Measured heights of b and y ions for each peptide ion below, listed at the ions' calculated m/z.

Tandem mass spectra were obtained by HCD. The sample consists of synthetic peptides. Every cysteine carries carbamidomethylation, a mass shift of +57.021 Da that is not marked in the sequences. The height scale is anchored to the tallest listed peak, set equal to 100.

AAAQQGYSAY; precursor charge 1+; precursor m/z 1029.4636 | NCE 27
143.081 = 16 "b2"
182.081 = 5 "y1"
214.119 = 27 "b3"
253.118 = 7 "y2"
342.177 = 84 "b4"
470.236 = 100 "b5"
503.214 = 22 "y4"
527.257 = 60 "b6"
560.235 = 9 "y5"
688.294 = 73 "y6"
690.321 = 83 "b7"
777.353 = 47 "b8"
816.352 = 17 "y7"
848.390 = 39 "b9"
887.389 = 9 "y8"

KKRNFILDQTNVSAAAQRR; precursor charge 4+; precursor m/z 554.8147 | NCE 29
129.102 = 30 "b2++"
175.119 = 15 "y1"
337.708 = 5 "b5++"
394.250 = 60 "b6++"
429.749 = 10 "y8++"
450.793 = 45 "b7++"
486.770 = 20 "y9++"
508.306 = 30 "b8++"
537.294 = 55 "y10++"
572.335 = 10 "b9++"
601.323 = 65 "y11++"
622.859 = 5 "b10++"
654.021 = 10 "y17+++"
658.837 = 100 "y12++"
696.719 = 25 "y18+++"
715.379 = 95 "y13++"
787.494 = 10 "b6"

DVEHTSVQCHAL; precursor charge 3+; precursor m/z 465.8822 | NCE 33
132.102 = 71 "y1"
203.139 = 21 "y2"
215.103 = 58 "b2"
250.618 = 3 "y4++"
291.630 = 3 "b5++"
314.647 = 13 "y5++"
335.146 = 20 "b6++"
340.198 = 100 "y3"
364.181 = 4 "y6++"
481.204 = 48 "b4"
500.229 = 83 "y4"
526.751 = 20 "y9++"
582.252 = 64 "b5"
591.272 = 32 "y10++"
628.287 = 54 "y5"
640.806 = 3 "y11++"
669.284 = 59 "b6"
727.356 = 15 "y6"
768.352 = 7 "b7"
814.388 = 21 "y7"
915.435 = 29 "y8"
1056.442 = 2 "b9"

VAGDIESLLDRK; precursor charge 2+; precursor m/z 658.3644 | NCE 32
147.113 = 8 "y1"
171.113 = 51 "b2"
228.134 = 11 "b3"
303.214 = 41 "y2"
343.161 = 54 "b4"
366.224 = 2 "y6++"
418.241 = 16 "y3"
430.745 = 5 "y7++"
456.245 = 7 "b5"
487.287 = 18 "y8++"
531.325 = 29 "y4"
544.801 = 10 "y9++"
573.312 = 54 "y10++"
585.288 = 4 "b6"
608.830 = 64 "y11++"
644.409 = 19 "y5"
672.320 = 2 "b7"
731.441 = 81 "y6"
860.484 = 100 "y7"
973.568 = 37 "y8"
1013.515 = 2 "b10"
1088.595 = 12 "y9"
1145.616 = 65 "y10"
1169.616 = 2 "b11"
1216.653 = 19 "y11"

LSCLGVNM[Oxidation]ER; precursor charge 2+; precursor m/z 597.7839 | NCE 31
175.119 = 4 "y1"
201.123 = 8 "b2"
304.162 = 3 "y2"
361.154 = 17 "b3"
417.711 = 2 "y7++"
451.197 = 4 "y3"
474.238 = 2 "b4"
497.726 = 9 "y8++"
531.260 = 1 "b5"
541.242 = 1 "y9++"
565.240 = 26 "y4"
664.308 = 13 "y5"
721.330 = 100 "y6"
834.414 = 34 "y7"
994.444 = 14 "y8"
1081.476 = 10 "y9"

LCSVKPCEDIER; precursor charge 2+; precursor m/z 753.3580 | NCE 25
175.119 = 14 "y1"
274.122 = 13 "b2"
361.154 = 19 "b3"
417.246 = 14 "y3"
460.222 = 16 "b4"
523.750 = 13 "y8++"
616.801 = 16 "y10++"
696.816 = 23 "y11++"
918.399 = 100 "y7"
1046.494 = 25 "y8"
1089.470 = 17 "b9"
1145.562 = 6 "y9"
1232.594 = 17 "y10"

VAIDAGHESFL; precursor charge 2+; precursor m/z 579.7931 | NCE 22
132.102 = 33 "y1"
171.113 = 64 "b2"
279.170 = 20 "y2"
284.197 = 22 "b3"
399.224 = 9 "b4"
440.712 = 8 "b9++"
470.261 = 7 "b5"
494.740 = 66 "y9++"
495.245 = 27 "y4"
514.246 = 18 "b10++"
530.259 = 6 "y10++"
664.341 = 5 "b7"
689.325 = 18 "y6"
760.362 = 22 "y7"
793.384 = 4 "b8"
875.389 = 100 "y8"
880.416 = 38 "b9"
988.473 = 87 "y9"
1027.484 = 45 "b10"
1059.510 = 28 "y10"

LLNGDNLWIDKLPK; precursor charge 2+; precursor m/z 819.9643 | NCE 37
147.113 = 18 "y1"
227.175 = 23 "b2"
244.166 = 100 "y2"
341.218 = 5 "b3"
357.250 = 11 "y3"
398.240 = 2 "b4"
485.345 = 12 "y4"
513.267 = 2 "b5"
563.835 = 1 "y9++"
600.372 = 13 "y5"
627.310 = 5 "b6"
706.880 = 1 "y12++"
713.456 = 11 "y6"
740.394 = 4 "b7"
899.535 = 14 "y7"
926.473 = 2 "b8"
1012.619 = 4 "y8"
1039.557 = 3 "b9"
1126.662 = 3 "y9"
1241.689 = 2 "y10"
1282.679 = 2 "b11"
1298.710 = 3 "y11"
1395.763 = 3 "b12"
1412.753 = 4 "y12"

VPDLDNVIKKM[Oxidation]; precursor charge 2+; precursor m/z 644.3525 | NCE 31
166.053 = 80 "y1"
294.148 = 80 "y2"
312.155 = 20 "b3"
422.243 = 80 "y3"
432.236 = 20 "y7++"
488.778 = 40 "y8++"
535.327 = 100 "y4"
634.396 = 40 "y5"
748.439 = 80 "y6"
863.466 = 80 "y7"
976.550 = 40 "y8"

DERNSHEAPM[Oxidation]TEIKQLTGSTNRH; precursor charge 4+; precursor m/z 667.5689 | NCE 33
156.077 = 62 "y1"
336.165 = 4 "y6++"
370.160 = 40 "b6++"
386.688 = 7 "y7++"
401.178 = 2 "b3"
426.221 = 5 "y3"
434.681 = 100 "b7++"
443.230 = 3 "y8++"
470.199 = 83 "b8++"
507.260 = 5 "y9++"
518.726 = 6 "b9++"
527.268 = 8 "y4"
571.307 = 11 "y10++"
576.961 = 28 "y15+++"
592.243 = 14 "b10++"
594.941 = 11 "b15+++"
600.640 = 3 "y16+++"
602.253 = 12 "b5"
614.300 = 11 "y5"
627.849 = 6 "y11++"
632.635 = 3 "b16+++"
642.767 = 4 "b11++"
671.322 = 62 "y6"
707.289 = 28 "b12++"
718.352 = 3 "y19+++"
739.312 = 16 "b6"
742.894 = 10 "y13++"
763.831 = 15 "b13++"
772.370 = 71 "y7"
816.412 = 8 "y14++"
827.878 = 6 "b14++"
864.939 = 24 "y15++"
868.354 = 19 "b7"
885.454 = 33 "y8"
939.391 = 38 "b8"
1013.512 = 11 "y9"
1141.607 = 4 "y10"

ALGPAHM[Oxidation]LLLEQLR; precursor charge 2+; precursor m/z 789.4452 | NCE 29
175.119 = 24 "y1"
185.128 = 9 "b2"
242.150 = 6 "b3"
288.203 = 6 "y2"
339.203 = 3 "b4"
410.240 = 6 "b5"
416.262 = 21 "y3"
545.304 = 18 "y4"
547.299 = 33 "b6"
584.829 = 33 "y9++"
620.348 = 6 "y10++"
658.388 = 24 "y5"
668.874 = 42 "y11++"
694.334 = 9 "b7"
697.385 = 100 "y12++"
753.927 = 12 "y13++"
771.472 = 24 "y6"
807.418 = 6 "b8"
884.556 = 42 "y7"
920.502 = 3 "b9"
1031.592 = 24 "y8"
1033.586 = 9 "b10"
1168.651 = 18 "y9"
1239.688 = 6 "y10"
1290.688 = 3 "b12"